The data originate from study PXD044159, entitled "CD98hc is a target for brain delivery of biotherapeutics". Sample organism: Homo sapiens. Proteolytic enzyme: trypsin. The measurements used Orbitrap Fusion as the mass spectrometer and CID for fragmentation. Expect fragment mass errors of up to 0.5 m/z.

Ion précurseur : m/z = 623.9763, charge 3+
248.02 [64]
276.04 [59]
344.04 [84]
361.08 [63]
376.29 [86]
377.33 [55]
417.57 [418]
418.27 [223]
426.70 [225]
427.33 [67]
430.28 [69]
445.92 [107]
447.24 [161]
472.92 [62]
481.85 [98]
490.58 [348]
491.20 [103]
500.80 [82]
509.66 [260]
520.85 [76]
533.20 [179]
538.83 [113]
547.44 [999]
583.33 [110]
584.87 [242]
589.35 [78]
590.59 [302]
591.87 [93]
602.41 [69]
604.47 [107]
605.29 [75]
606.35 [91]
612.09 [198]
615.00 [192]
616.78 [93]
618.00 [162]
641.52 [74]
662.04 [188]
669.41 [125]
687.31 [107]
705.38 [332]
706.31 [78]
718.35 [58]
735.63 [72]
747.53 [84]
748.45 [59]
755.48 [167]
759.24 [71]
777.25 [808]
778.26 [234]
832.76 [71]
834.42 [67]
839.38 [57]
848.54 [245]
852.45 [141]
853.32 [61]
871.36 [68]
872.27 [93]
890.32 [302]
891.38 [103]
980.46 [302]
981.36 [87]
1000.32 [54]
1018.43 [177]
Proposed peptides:
#1 [TMT6plex]-SISSTFQIDEDGWR: high, 99%
Elemental formula: C79[13C]4H125N20[15N]O28 | Matched intensity: 61% | Backbone bonds with an ion: 9 of 13 | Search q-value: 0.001 | Protein match: Laminin subunit gamma-1 (LAMC1, P11047) | Protein positions: 514-527 | Taxon: Homo sapiens | Precursor neutral mass: 1868.907 Da | Specificity: one end was not made by the enzyme | Stretches of unproven order: S1-I2, S3-T5, D9-E10
Matched peaks: y2 = 361.08, y3 = 418.27, y4 = 533.20, y6 = 777.25, y7 = 890.32, y7++ = 445.92, y8 = 1018.43, y8++ = 509.66, y9++ = 583.33, b2 = 430.28, b5 = 705.38, b6 = 852.45, b7 = 980.46, b7++ = 490.58, b8++ = 547.44, b10++ = 669.41, b12++ = 755.48, b13++ = 848.54, y6-H2O = 759.24, y8-H2O++ = 500.80, b5-H2O = 687.31, b6-H2O = 834.42, b7-H2O++ = 481.85, b13-H2O++ = 839.38, parent-H2O+++ = 618.00, b5 iso1 = 706.31, y6 iso1 = 778.26, b6 iso1 = 853.32, y7 iso1 = 891.38, b7 iso1 = 981.36